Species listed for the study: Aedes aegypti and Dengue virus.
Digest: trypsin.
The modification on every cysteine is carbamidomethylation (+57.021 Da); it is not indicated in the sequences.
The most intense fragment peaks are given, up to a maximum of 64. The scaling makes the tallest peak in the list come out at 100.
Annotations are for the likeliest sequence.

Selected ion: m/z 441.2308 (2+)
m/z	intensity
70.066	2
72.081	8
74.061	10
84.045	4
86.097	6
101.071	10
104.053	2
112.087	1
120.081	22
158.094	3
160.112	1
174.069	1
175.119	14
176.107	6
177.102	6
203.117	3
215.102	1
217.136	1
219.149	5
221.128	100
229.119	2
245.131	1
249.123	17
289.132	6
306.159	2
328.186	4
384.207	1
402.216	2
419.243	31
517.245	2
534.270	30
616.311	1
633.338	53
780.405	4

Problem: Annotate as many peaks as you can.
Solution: 175.119 is y(1) | 306.159 is y(2) | 419.243 is y(3) | 534.270 is y(4) | 633.338 is y(5) | 780.405 is y(6) | 249.123 is b(2) | 158.094 is y(1)-NH3 | 289.132 is y(2)-NH3 | 402.216 is y(3)-NH3 | 517.245 is y(4)-NH3 | 616.311 is y(5)-NH3 | 74.061 is a(1) | 221.128 is a(2) | 215.102 is int(VD) | 217.136 is int(LM-CO) | 229.119 is int(DL) | 245.131 is int(LM) | 328.186 is int(VDL) | 72.081 is imm. V | 86.097 is imm. L/I | 104.053 is imm. M | 112.087 is imm. R-NH3 | 120.081 is imm. F

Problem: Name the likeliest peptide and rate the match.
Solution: TFVDLMR 0.99

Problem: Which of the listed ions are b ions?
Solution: b2.